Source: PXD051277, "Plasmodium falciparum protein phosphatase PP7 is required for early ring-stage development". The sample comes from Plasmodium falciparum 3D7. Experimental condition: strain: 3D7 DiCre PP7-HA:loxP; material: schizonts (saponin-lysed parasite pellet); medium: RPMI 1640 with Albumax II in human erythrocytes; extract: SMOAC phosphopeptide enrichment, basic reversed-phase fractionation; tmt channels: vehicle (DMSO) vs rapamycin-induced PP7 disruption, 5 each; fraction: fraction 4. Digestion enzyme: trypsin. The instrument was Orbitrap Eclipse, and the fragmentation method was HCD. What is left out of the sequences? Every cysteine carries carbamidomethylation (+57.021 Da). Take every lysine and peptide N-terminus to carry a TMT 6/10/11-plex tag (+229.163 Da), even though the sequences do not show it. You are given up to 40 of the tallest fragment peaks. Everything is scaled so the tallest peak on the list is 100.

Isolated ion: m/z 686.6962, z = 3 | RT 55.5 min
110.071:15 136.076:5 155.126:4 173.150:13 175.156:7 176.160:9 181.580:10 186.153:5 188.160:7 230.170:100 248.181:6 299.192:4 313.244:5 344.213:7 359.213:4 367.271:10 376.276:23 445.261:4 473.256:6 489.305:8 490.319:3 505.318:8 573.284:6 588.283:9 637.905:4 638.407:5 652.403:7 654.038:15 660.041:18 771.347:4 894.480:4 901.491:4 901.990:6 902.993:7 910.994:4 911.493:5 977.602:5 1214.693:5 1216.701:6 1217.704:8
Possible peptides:
1) S[Phospho]ENDNIVEDKK [firm, 99%]
Modifications: phosphorylation on S1
Formula: C76[13C]12H148N18[15N]3O32P
Calculated mass: 2057.0651 Da
Explained intensity: 44%
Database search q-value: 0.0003
Source protein: Pinin/SDK/MemA domain-containing protein, putative (PF3D7_1314700, Q8IEG8)
Residues: 322-332
Order not shown by the fragments: S1-D4, N5-V7, E8-D9
Peak labels:
110.071 15 unassigned
136.076 5 unassigned
155.126 4 unassigned
173.150 13 unassigned
175.156 7 unassigned
176.160 9 unassigned
181.580 10 unassigned
186.153 5 unassigned
188.160 7 unassigned
230.170 100 cleaved tag
248.181 6 unassigned
299.192 4 unassigned
313.244 5 unassigned
344.213 7 unassigned
359.213 4 unassigned
367.271 10 y2 2+
376.276 23 y1
445.261 4 unassigned
473.256 6 unassigned
489.305 8 y4 2+
490.319 3 unassigned
505.318 8 unassigned
573.284 6 unassigned
588.283 9 unassigned
637.905 4 unassigned
638.407 5 unassigned
652.403 7 y7 2+
654.038 15 parent-H3PO4 3+
660.041 18 unassigned
771.347 4 b5-H3PO4
894.480 4 unassigned
901.491 4 unassigned
901.990 6 unassigned
902.993 7 unassigned
910.994 4 unassigned
911.493 5 unassigned
977.602 5 y4
1214.693 5 unassigned
1216.701 6 unassigned
1217.704 8 unassigned